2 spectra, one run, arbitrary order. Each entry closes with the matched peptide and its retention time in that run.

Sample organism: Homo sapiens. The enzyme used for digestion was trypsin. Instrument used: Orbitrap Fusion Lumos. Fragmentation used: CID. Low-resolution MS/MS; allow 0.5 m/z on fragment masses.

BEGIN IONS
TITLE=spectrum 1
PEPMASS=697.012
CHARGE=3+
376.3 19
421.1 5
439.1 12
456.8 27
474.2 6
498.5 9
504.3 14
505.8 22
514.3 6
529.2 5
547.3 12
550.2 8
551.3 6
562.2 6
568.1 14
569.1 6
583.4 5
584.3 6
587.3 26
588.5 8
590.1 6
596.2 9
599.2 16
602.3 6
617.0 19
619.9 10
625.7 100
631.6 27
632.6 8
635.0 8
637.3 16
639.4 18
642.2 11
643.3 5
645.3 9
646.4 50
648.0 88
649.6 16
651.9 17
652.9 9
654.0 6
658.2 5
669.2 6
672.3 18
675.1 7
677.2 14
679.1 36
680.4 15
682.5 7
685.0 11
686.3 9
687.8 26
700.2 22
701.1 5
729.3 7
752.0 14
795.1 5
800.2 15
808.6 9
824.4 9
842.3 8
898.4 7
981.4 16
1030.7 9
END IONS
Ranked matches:
- (+229.16)-DEILPTT(+79.97)PIS(+79.97)EQK(+229.16), 95%
Annotation:
- 376.3: y1
- 456.8: y6-H3PO4²⁺
- 474.2: b2
- 504.3: y2
- 505.8: y6²⁺
- 547.3: y7-H3PO4²⁺
- 587.3: b3
- 588.5: b3 13C
- 645.3: b9²⁺
- 646.4: y9-H3PO4²⁺
- 672.3: a4
- 752.0: y10²⁺
- 808.6: y11²⁺ or b12-H3PO4²⁺
- 898.4: b6
RT (min): 80.5

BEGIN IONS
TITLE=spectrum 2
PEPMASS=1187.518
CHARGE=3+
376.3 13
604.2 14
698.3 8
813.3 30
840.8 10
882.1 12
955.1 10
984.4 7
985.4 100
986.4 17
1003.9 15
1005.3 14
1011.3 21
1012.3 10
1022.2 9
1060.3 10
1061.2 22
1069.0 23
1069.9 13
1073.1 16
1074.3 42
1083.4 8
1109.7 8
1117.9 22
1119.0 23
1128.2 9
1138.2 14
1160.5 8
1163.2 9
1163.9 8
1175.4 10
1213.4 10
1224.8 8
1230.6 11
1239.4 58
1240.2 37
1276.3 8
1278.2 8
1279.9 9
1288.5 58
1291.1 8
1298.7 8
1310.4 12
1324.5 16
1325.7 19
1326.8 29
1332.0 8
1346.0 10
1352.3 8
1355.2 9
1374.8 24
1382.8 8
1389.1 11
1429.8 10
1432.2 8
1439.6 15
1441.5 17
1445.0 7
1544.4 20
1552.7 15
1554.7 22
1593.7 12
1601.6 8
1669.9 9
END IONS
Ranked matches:
- (+229.16)-EPLEDGDPEDDRT(+79.97)LDDDELAEYDLDK(+229.16), 90%
Annotation:
- 376.3: y1
- 604.2: y3
- 698.3: b4
- 813.3: b5
- 840.8: b13-H3PO4²⁺
- 955.1: b15-H3PO4²⁺ or y22³⁺
- 985.4: b7
- 986.4: b7 13C
- 1003.9: b15²⁺
- 1011.3: y6
- 1060.3: y15²⁺
- 1061.2: b16²⁺
- 1069.0: y16-H3PO4²⁺
- 1117.9: y16²⁺
- 1119.0: b17²⁺
- 1175.4: y17²⁺
- 1288.5: y19²⁺
- 1291.1: b21-H3PO4²⁺
- 1324.5: y9
- 1325.7: y21-H3PO4²⁺
- 1346.0: y20²⁺
- 1374.8: y21²⁺
- 1382.8: y22-H3PO4²⁺
- 1432.2: y22²⁺
- 1439.6: y10
- 1441.5: b11
- 1552.7: y25-H3PO4²⁺
- 1554.7: y11
- 1601.6: y25²⁺
RT (min): 89.2